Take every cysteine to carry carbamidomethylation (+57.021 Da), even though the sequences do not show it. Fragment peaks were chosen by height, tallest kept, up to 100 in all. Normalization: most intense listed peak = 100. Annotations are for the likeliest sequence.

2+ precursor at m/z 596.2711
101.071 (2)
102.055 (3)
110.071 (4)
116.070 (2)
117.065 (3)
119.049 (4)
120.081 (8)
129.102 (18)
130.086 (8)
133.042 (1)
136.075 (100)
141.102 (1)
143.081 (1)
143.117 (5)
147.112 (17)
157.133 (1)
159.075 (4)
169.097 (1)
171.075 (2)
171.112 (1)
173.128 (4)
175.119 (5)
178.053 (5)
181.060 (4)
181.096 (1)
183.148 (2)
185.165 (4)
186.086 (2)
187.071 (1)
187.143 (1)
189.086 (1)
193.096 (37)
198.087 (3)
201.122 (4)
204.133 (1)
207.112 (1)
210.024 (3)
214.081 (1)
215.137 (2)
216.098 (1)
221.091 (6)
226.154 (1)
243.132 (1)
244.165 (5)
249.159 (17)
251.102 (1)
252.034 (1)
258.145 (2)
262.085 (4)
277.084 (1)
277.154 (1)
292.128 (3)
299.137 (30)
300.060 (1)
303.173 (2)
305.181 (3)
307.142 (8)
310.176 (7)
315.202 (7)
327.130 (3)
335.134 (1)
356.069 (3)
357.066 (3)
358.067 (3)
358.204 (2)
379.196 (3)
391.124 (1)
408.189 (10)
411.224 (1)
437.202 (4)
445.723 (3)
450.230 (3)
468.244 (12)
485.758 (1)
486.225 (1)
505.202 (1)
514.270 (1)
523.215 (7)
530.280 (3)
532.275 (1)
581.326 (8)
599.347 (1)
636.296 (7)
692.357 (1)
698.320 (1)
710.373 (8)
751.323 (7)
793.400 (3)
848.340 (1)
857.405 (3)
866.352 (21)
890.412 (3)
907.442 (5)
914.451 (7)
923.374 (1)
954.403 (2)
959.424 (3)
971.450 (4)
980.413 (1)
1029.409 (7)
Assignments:
imm(E): 102.055
y1-H2O: 129.102
y1-NH3: 130.086
imm(Y): 136.075
IG-CO internal: 143.117
y1: 147.112
GT internal: 159.075
IG internal: 171.112
a2: 193.096
EI-CO internal: 215.137
b2: 221.091
EI internal: 243.132
NM[Oxidation] internal: 262.085
M[Oxidation]E internal: 277.084
a3: 307.142
y2: 310.176
b3: 335.134
NM[Oxidation]E internal: 391.124
y3: 411.224
y4-H2O: 450.230
y4: 468.244
y8(2+): 486.225
y5: 581.326
y6-H2O: 692.357
y6: 710.373
y7: 857.405
y8: 971.450
Top candidate: GYNM[Oxidation]EIGTYK
Confidence: confident
Calculated monoisotopic mass: 1190.5278 Da | Mass error: -0.1 ppm | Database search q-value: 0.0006 | Source protein: NADH-ubiquinone oxidoreductase 75 kDa subunit (nad11, Q34312) | Neutral mass: 1190.528 Da

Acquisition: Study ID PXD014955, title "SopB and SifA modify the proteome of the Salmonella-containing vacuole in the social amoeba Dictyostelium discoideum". Species listed for the study: Dictyostelium discoideum and Salmonella enterica subsp. enterica serovar Typhimurium str. 14028S. The protease used was trypsin. The peptide ions were fragmented by HCD; the mass spectrometer was Q Exactive.